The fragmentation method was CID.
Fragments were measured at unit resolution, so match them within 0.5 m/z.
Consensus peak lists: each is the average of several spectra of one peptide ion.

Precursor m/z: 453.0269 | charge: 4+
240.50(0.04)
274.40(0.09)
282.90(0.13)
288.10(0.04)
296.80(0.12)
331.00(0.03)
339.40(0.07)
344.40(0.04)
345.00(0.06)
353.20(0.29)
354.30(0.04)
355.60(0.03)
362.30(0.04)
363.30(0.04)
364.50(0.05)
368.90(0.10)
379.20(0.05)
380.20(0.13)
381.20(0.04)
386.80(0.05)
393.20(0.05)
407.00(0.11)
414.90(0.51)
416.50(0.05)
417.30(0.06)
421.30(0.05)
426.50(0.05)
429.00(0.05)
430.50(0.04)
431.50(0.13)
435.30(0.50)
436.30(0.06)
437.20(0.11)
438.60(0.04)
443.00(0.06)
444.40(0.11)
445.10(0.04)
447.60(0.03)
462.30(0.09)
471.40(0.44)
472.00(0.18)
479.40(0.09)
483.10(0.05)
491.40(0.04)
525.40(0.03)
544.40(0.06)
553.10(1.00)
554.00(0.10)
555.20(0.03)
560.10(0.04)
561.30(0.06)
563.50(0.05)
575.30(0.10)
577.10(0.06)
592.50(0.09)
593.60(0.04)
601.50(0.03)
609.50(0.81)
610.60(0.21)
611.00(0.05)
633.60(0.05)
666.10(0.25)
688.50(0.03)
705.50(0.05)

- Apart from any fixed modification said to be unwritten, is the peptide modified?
  No modification to report.

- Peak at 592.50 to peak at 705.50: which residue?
  With a residue mass of 113.08, leucine or isoleucine (L/I) matches the gap of 113.00.

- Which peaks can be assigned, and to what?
  431.50 is y3+; 414.90 is y7++; 471.40 is y8++; 553.10 is y9++; 609.50 is y10++; 666.10 is y11++; 380.20 is b3+; 479.40 is b4+; 592.50 is b5+; 296.80 is b5++; 705.50 is b6+; 381.20 is b3+ iso1; 593.60 is b5+ iso1

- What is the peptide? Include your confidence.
  * KNHVLLYLGNILQKR - 0.99

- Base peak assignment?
  Peak at m/z 553.10, assigned y9++: the last 9 residues (YLGNILQKR), charge 2+.

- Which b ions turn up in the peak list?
  b3, b4, b5 and b6.

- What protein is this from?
  Ovostatin (P20740), residues 1409 to 1423.

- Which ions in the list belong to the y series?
  y3, y7, y8, y9, y10 and y11.